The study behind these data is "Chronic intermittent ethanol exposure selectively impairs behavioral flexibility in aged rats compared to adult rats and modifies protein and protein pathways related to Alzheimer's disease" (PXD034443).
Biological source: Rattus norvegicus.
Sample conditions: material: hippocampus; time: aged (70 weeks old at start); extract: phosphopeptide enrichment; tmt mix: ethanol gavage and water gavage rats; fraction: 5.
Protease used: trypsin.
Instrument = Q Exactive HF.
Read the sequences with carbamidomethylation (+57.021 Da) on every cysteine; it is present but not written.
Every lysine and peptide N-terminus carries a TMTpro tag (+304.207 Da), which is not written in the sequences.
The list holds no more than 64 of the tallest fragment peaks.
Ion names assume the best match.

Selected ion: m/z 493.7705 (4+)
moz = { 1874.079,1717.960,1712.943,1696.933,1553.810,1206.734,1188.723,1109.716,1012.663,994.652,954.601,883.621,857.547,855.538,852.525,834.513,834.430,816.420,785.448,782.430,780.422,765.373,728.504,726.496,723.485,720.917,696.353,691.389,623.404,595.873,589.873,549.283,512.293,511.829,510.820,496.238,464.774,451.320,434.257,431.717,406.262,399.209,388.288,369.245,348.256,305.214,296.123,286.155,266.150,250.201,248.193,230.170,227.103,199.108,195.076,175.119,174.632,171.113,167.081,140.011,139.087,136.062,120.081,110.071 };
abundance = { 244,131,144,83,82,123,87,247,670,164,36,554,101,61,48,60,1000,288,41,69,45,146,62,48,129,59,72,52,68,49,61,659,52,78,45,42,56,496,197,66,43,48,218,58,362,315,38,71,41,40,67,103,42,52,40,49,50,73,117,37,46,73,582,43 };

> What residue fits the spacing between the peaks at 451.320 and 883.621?
Observed 432.301, residue mass 432.302, matched to lysine (K) with a TMTpro tag.

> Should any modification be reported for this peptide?
Yes, specifically phosphorylation on S4.

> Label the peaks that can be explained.
- 120.081: F immonium
- 199.108: int. PE-28
- 227.103: int. PE
- 305.214: cleaved tag
- 406.262: a1
- 434.257: b1
- 451.320: y1
- 549.283: b2
- 589.873: y5-98^2+
- 696.353: b3
- 720.917: y7-98^2+
- 765.373: b4-98
- 883.621: y2
- 994.652: y3-18
- 1012.663: y3
- 1109.716: y4

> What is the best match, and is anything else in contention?
1) EDFS(ph)PEKK [very strong, 99%]

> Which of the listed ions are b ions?
b1, b2 and b3.

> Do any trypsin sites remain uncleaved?
Yes: after K7 (1 in all).